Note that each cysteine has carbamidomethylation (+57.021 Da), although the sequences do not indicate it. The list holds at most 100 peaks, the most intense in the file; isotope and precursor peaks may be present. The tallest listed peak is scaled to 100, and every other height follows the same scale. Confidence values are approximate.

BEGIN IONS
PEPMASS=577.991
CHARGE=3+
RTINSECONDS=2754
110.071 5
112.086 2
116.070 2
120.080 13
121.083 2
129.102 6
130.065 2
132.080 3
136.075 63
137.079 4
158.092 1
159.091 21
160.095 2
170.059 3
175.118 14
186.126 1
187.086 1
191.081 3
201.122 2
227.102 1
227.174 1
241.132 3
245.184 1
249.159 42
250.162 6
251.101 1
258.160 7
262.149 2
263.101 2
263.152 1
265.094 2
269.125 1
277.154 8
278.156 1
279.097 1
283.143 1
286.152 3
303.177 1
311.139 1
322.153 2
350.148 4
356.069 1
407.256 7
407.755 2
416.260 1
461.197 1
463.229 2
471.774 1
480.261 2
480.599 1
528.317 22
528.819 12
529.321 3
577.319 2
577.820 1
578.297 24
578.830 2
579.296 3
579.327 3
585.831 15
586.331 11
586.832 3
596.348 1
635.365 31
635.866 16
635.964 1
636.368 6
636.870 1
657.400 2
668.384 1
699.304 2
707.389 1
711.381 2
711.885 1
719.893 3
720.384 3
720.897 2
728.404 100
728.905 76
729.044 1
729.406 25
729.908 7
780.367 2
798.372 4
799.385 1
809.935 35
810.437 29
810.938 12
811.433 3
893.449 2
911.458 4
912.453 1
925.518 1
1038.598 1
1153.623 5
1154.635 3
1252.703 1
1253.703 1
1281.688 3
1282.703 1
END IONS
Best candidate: IYWVDLERQLLQR, 99%
Matched intensity: 81%; Backbone bonds with an ion: 11 of 12; From protein: Pro-epidermal growth factor (EGF, P01133); Residues: 88-100; Species: Homo sapiens; Measured neutral mass: 1730.951 Da
Peak labels: 175.12 y1, 303.18 y2, 416.26 y3, 657.40 y5, 407.26 y6++, 471.77 y7++, 528.32 y8++, 585.83 y9++, 635.37 y10++, 728.40 y11++, 809.94 y12++, 277.15 b2, 463.23 b3, 158.09 y1-NH3, 286.15 y2-NH3, 925.52 y7-NH3, 1038.60 y8-NH3, 1153.62 y9-NH3, 1252.70 y10-NH3, 719.89 y11-NH3++, 249.16 a2, 227.17 internal LL, 322.15 internal YW-CO, 350.15 internal YW, 112.09 Imm-R-NH3, 136.08 Imm-Y, 159.09 Imm-W, 137.08 Imm-Y isotope, 160.10 Imm-W isotope, 250.16 a2 isotope, 278.16 b2 isotope, 407.76 y6++ isotope, 528.82 y8++ isotope, 529.32 y8++ 2nd isotope, 586.33 y9++ isotope, 586.83 y9++ 2nd isotope, 635.87 y10++ isotope, 636.37 y10++ 2nd isotope, 636.87 y10++ 3rd isotope, 728.91 y11++ isotope, 729.41 y11++ 2nd isotope, 729.91 y11++ 3rd isotope, 810.44 y12++ isotope, 810.94 y12++ 2nd isotope, 811.43 y12++ 3rd isotope, 1154.64 y9-NH3 isotope, 1253.70 y10-NH3 isotope

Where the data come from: Sample species: Homo sapiens. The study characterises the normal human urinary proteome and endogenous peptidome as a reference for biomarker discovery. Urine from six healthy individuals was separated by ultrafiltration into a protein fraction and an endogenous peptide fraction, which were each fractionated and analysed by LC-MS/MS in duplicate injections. Sample conditions: material: urine; clinical group: healthy; extract: protein fraction (ultrafiltration retentate, digested); fraction: fraction 7-9; method: LC-MS/MS, Q Exactive. Acquired with HCD fragmentation.